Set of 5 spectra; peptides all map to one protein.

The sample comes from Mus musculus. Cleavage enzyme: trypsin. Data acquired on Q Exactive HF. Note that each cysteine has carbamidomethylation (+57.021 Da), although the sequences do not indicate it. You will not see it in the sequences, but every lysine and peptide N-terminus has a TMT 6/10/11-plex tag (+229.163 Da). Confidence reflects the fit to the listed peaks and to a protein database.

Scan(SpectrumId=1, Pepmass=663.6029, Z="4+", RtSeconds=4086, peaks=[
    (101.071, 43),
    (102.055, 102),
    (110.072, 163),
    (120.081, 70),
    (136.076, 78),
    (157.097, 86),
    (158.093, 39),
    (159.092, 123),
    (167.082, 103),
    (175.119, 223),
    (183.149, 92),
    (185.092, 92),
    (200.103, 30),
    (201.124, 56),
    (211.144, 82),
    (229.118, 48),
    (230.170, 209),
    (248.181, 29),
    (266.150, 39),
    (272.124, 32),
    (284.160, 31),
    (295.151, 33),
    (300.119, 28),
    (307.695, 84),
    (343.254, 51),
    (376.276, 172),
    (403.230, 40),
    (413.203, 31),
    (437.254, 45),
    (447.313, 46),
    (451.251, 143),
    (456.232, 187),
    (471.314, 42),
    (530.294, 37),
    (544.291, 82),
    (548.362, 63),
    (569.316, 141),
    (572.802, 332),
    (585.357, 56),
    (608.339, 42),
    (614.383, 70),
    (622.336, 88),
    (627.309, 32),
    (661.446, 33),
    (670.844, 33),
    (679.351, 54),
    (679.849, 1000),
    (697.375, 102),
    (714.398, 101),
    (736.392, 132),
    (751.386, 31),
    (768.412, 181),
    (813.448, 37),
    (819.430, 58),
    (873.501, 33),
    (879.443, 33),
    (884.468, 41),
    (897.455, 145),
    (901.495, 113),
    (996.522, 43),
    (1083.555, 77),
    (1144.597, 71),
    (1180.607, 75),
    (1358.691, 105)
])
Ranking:
  RIDSAEWGVDLPSVEAQLGSHR: 0.99
Fragment ions: 101.071 [imm Q]; 102.055 [imm E]; 110.072 [imm H]; 157.097 [int. GV]; 158.093 [y1-NH3]; 159.092 [imm W]; 167.082 [int. PS-H2O]; 175.119 [y1]; 183.149 [int. LP-CO]; 185.092 [int. PS]; 200.103 [int. AQ]; 201.124 [int. ID-CO]; 211.144 [int. LP]; 229.118 [int. ID]; 230.170 [tag ion]; 266.150 [int. PSV-H2O]; 272.124 [int. GVD]; 284.160 [int. PSV]; 295.151 [y2-NH3]; 307.695 [b3^2]; 413.203 [int. DLPS]; 451.251 [b6^2]; 456.232 [y4]; 544.291 [b7^2]; 569.316 [y5]; 572.802 [b8^2]; 614.383 [b3]; 622.336 [b9^2]; 627.309 [y17^3]; 670.844 [b10-H2O^2]; 679.849 [b10^2]; 697.375 [y6]; 736.392 [b11^2]; 751.386 [y7-NH3]; 768.412 [y7]; 819.430 [b13-H2O^2]; 873.501 [a6]; 879.443 [y8-H2O]; 884.468 [b6-NH3]; 897.455 [y8]; 901.495 [b6]; 996.522 [y9]; 1083.555 [y10]; 1144.597 [b8]; 1180.607 [y11]; 1358.691 [b10]

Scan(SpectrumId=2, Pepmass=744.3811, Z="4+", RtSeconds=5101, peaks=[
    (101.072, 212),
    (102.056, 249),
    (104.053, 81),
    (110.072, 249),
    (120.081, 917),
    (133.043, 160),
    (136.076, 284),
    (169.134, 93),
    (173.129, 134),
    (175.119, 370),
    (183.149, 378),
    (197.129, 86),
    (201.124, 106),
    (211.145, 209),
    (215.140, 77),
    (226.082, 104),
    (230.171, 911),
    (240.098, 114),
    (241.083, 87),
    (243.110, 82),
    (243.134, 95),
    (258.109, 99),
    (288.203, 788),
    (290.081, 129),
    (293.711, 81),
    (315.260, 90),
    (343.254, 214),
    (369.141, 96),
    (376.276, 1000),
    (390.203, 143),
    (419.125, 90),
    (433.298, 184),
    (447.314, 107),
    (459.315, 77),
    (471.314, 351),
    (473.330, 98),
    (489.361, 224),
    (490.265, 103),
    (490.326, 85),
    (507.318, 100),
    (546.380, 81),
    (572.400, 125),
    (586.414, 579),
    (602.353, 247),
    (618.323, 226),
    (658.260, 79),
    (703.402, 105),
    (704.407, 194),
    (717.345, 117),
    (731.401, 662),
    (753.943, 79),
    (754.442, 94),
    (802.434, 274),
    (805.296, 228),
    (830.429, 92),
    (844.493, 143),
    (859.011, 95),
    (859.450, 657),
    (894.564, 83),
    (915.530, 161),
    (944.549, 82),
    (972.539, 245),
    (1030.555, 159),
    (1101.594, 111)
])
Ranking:
  LQMEAGLCEEQLNQADALLQSDIR: 0.99
Fragment ions: 101.072 [imm Q]; 102.056 [imm E]; 104.053 [imm M]; 133.043 [imm C(cam)]; 175.119 [y1]; 230.171 [tag ion]; 240.098 [int. EAG-H2O]; 258.109 [int. EAG]; 288.203 [y2]; 315.260 [a1]; 343.254 [b1]; 419.125 [int. CEE]; 471.314 [b2]; 490.265 [y4]; 602.353 [b3]; 618.323 [y5]; 703.402 [a4]; 731.401 [b4]; 802.434 [b5]; 844.493 [y7]; 859.450 [b6]; 915.530 [y8]; 944.549 [a7]; 972.539 [b7]; 1030.555 [y9]; 1101.594 [y10]

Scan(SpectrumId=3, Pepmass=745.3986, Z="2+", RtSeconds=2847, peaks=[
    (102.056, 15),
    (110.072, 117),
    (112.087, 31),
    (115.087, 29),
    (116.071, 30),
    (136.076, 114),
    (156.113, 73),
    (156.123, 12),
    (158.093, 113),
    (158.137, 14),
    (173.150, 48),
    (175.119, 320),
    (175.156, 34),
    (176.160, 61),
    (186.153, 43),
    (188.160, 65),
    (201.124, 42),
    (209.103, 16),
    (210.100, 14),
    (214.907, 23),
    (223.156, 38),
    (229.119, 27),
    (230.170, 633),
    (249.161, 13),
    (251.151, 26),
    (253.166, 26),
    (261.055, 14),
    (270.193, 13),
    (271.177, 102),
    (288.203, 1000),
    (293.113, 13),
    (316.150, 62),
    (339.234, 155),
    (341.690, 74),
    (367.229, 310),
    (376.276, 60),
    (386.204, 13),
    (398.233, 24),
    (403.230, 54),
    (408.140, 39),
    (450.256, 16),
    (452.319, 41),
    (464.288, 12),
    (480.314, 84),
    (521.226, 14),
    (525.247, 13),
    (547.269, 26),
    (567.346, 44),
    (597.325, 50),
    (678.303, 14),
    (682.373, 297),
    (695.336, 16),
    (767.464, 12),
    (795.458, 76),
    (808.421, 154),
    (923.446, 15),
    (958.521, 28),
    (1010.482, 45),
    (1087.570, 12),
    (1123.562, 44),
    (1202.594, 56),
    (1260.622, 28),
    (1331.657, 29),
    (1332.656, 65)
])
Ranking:
  HISDLYEDLR: 0.99
Fragment ions: 102.056 [imm E]; 110.072 [imm H]; 112.087 [imm R-NH3]; 136.076 [imm Y]; 158.093 [y1-NH3]; 175.119 [y1]; 201.124 [int. IS]; 229.119 [int. DL]; 230.170 [tag ion]; 270.193 [y2-H2O]; 271.177 [y2-NH3]; 288.203 [y2]; 293.113 [int. YE]; 316.150 [int. ISD]; 339.234 [a1]; 367.229 [b1]; 386.204 [y3-NH3]; 398.233 [b5^2]; 403.230 [y3]; 408.140 [int. YED]; 452.319 [a2]; 480.314 [b2]; 521.226 [int. DLYE]; 567.346 [b3]; 682.373 [b4]; 695.336 [y5]; 767.464 [a5]; 795.458 [b5]; 808.421 [y6]; 923.446 [y7]; 958.521 [b6]; 1010.482 [y8]; 1087.570 [b7]; 1123.562 [y9]; 1202.594 [b8]

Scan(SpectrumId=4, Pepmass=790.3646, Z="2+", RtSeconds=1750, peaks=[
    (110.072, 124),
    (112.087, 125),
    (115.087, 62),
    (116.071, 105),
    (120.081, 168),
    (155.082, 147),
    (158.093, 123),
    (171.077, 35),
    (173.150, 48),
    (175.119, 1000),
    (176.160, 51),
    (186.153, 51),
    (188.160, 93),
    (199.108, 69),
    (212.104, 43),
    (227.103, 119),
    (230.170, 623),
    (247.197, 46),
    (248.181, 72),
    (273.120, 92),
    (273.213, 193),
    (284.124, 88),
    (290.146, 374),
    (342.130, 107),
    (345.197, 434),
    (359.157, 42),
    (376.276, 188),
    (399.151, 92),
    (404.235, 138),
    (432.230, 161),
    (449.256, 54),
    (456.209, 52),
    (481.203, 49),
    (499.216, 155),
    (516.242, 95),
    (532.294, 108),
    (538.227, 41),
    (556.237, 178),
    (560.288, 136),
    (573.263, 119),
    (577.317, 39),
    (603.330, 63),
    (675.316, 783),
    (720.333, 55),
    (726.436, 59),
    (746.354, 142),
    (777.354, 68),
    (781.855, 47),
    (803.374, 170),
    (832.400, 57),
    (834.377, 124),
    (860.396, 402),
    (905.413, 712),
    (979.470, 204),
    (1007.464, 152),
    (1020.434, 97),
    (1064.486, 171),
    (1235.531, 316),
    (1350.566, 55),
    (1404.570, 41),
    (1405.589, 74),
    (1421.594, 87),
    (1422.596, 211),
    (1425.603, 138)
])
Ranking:
  DSQDAGGFGPEDR: 0.99
Fragment ions: 112.087 [imm R-NH3]; 120.081 [imm F]; 155.082 [int. GP]; 158.093 [y1-NH3]; 175.119 [y1]; 199.108 [int. PE-CO]; 227.103 [int. PE]; 230.170 [tag ion]; 273.120 [y2-NH3]; 284.124 [int. GPE]; 290.146 [y2]; 342.130 [int. PED]; 345.197 [b1]; 399.151 [int. GPED]; 404.235 [a2]; 432.230 [b2]; 499.216 [y4-NH3]; 516.242 [y4]; 532.294 [a3]; 556.237 [y5-NH3]; 560.288 [b3]; 573.263 [y5]; 675.316 [b4]; 720.333 [y6]; 746.354 [b5]; 777.354 [y7]; 781.855 [parent-NH3^2]; 803.374 [b6]; 832.400 [a7]; 834.377 [y8]; 860.396 [b7]; 905.413 [y9]; 979.470 [a8]; 1007.464 [b8]; 1020.434 [y10]; 1064.486 [b9]; 1235.531 [y12]

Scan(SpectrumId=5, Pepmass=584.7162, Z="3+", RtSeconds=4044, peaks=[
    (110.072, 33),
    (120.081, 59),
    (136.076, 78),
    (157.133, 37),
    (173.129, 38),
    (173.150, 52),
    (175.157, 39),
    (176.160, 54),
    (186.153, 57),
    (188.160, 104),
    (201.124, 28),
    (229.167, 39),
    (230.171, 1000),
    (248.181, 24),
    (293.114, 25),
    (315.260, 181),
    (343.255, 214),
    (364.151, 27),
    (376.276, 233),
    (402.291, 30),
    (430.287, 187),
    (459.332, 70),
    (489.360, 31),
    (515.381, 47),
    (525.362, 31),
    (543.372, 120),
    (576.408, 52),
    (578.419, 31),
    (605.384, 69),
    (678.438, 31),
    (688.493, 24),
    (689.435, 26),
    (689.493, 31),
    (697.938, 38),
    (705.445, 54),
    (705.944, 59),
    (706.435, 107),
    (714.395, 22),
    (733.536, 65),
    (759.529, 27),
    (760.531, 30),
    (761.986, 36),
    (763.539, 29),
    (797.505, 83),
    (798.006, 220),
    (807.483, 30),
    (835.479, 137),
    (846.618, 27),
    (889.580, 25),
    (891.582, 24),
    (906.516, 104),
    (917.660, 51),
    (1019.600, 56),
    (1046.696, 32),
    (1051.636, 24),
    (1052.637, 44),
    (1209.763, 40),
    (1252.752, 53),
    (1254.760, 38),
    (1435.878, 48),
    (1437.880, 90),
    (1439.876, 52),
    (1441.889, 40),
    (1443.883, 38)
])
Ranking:
  LSIYEALKK: 0.99
Fragment ions: 136.076 [imm Y]; 173.129 [int. SI-CO]; 201.124 [int. SI]; 230.171 [tag ion]; 293.114 [int. YE]; 315.260 [a1]; 343.255 [b1]; 364.151 [int. YEA]; 376.276 [y1]; 402.291 [a2]; 430.287 [b2]; 459.332 [y4^2]; 515.381 [a3]; 525.362 [b3-H2O]; 543.372 [b3]; 605.384 [y6^2]; 678.438 [a4]; 705.445 [y8^2]; 705.944 [y8^2 isotope]; 706.435 [b4]; 733.536 [y2]; 807.483 [a5]; 835.479 [b5]; 846.618 [y3]; 906.516 [b6]; 917.660 [y4]; 1019.600 [b7]; 1046.696 [y5]; 1209.763 [y6]

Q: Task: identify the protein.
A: Plectin (Plec, Q9QXS1).